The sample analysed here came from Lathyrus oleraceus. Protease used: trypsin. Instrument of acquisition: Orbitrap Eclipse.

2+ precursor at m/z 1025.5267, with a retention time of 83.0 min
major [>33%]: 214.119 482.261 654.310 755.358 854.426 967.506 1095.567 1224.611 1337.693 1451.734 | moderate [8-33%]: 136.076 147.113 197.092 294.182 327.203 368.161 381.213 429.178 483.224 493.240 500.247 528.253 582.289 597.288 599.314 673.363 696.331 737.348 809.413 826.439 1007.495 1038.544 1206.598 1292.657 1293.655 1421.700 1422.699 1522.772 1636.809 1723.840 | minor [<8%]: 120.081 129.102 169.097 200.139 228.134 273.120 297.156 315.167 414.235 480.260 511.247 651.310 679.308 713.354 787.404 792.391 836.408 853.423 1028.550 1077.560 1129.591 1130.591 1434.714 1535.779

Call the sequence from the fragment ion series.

For the precursor at m/z 1025.5267 in charge state 2+, the neutral mass is 2049.039 Da.

Starting from water plus a proton (19.018), the y series reads from the C-terminus:
y1 147.113: +128.095 = K
y2 294.182: +147.069 = F
y3 381.213: +87.031 = S
y4 482.261: +101.048 = T
y5 597.288: +115.027 = a mass that would fit D
y6 654.310: +57.022 = G
y7 755.358: +101.048 = T
y8 854.426: +99.068 = V
y9 967.506: +113.080 = L/I
y10 1038.544: +71.038 = A
y11 1095.567: +57.023 = G
y12 1224.611: +129.044 = E
y13 1337.693: +113.082 = L/I
y14 1451.734: +114.041 = N
y15 1522.772: +71.038 = A
y16 1636.809: +114.037 = N
y17 1723.840: +87.031 = S
The last y ion falls 326.21 short of MH+, which corresponds to a gap, left open

b ions, from the N-terminus, starting at a proton (1.007):
b2 214.119: +213.112 = a gap that could be G + R, or N + V
b3 327.203: +113.084 = L/I
b4 414.235: +87.032 = S
b6 599.314: +185.079 = a gap that could be A + N, or G + Q
b7 713.354: +114.040 = N
b8 826.439: +113.085 = L/I

Reading, N- to C-terminus: <213.112>LSNANLEGALVTG<115.027>TSFK (unresolved stretches are given as masses). Each L may be isoleucine.

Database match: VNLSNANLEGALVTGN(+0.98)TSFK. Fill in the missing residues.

- VN: calculated 213.111, observed 213.112
- N(+0.98): calculated 115.027, observed 115.027
Whole peptide: calculated 2049.038 Da, measured 2049.039.

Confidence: 99%
Interpreted peaks: immonium F at 120.081 | y1-H2O at 129.102 | y1 at 147.113 | b2-NH3 at 197.092 | int. NL-CO at 200.139 | b2 at 214.119 | int. NL at 228.134 | int. SNA at 273.120 | y2 at 294.182 | int. NLS-H2O at 297.156 | int. NLS at 315.167 | b3 at 327.203 | y3 at 381.213 | b4 at 414.235 | y4 at 482.261 | b5-NH3 at 511.247 | b6-NH3 at 582.289 | y5 at 597.288 | b6 at 599.314 | y6 at 654.310 | b7-NH3 at 696.331 | b7 at 713.354 | y7-H2O at 737.348 | y7 at 755.358 | b8-NH3 at 809.413 | b8 at 826.439 | y8-H2O at 836.408 | y17-H2O^2 at 853.423 | y8 at 854.426 | y9 at 967.506 | y10 at 1038.544 | y11-H2O at 1077.560 | y11 at 1095.567 | y12-H2O at 1206.598 | y12 at 1224.611 | y13 at 1337.693 | y14-NH3 at 1434.714 | y14 at 1451.734 | y15 at 1522.772 | y16 at 1636.809 | y17 at 1723.840